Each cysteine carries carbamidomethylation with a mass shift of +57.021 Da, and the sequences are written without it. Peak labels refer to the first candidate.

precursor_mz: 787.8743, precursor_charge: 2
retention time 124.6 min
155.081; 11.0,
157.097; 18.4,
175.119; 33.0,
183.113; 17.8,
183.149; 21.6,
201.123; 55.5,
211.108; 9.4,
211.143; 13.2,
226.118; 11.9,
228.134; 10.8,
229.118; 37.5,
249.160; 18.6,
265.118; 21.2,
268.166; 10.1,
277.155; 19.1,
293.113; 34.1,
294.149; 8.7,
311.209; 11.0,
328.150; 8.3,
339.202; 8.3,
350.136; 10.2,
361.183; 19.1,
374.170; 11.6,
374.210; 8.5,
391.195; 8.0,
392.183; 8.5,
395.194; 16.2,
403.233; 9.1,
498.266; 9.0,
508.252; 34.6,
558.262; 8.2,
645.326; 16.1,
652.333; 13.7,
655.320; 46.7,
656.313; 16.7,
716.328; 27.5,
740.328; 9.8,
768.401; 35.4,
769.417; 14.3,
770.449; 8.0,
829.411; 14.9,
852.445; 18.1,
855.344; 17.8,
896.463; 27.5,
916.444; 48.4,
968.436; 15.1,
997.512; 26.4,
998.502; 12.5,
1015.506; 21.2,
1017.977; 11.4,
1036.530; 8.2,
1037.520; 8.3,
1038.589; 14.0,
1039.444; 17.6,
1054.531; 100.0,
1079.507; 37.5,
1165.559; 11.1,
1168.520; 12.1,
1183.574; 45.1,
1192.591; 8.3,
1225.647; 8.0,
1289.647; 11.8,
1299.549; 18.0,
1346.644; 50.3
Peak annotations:
| m/z | ion |
|---|---|
| 175.12 | y1 |
| 201.12 | a2 |
| 211.11 | b2-H2O |
| 229.12 | b2 |
| 265.12 | int(YE-CO) |
| 293.11 | int(YE) |
| 350.14 | int(YEG) |
| 361.18 | y3 |
| 374.17 | b3-H2O |
| 392.18 | b3 |
| 508.25 | y4 |
| 655.32 | y5 |
| 768.40 | y6 |
| 896.46 | y7 |
| 997.51 | y8 |
| 1036.53 | y9-H2O |
| 1054.53 | y9 |
| 1165.56 | y10-H2O |
| 1183.57 | y10 |
| 1346.64 | y11 |
Candidate: EVYEGTQLFFADR (99%)
Chemical formula: C72H103N17O23
Error: -4.6 ppm
From protein: Uncharacterized protein aq_1187 (aq_1187, O67247)
Residues: 142-154
Neutral mass: 1573.734 Da
Stretches of unproven order: E1-V2, A11-D12
Likely also present: GVAGPLYSISAYTM(ox)K [z=2] - b2 157.10, b3 228.13, y2 294.15, y3 395.19, y4 558.26, y6 716.33, y7 829.41, y8 916.44, y9 1079.51, y10 1192.59, y11 1289.65

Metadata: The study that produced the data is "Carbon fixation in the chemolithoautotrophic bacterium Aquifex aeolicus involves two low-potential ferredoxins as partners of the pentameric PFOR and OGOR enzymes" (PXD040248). The sample was obtained from Aquifex aeolicus. Sample conditions: strain: VF5; material: cells; medium: SME mineral medium with thiosulfate under H2/CO2; time: late exponential phase; extract: total protein extract (5% SDS), S-Trap digestion. The protease here was trypsin. Which instrument and fragmentation? Q Exactive and HCD.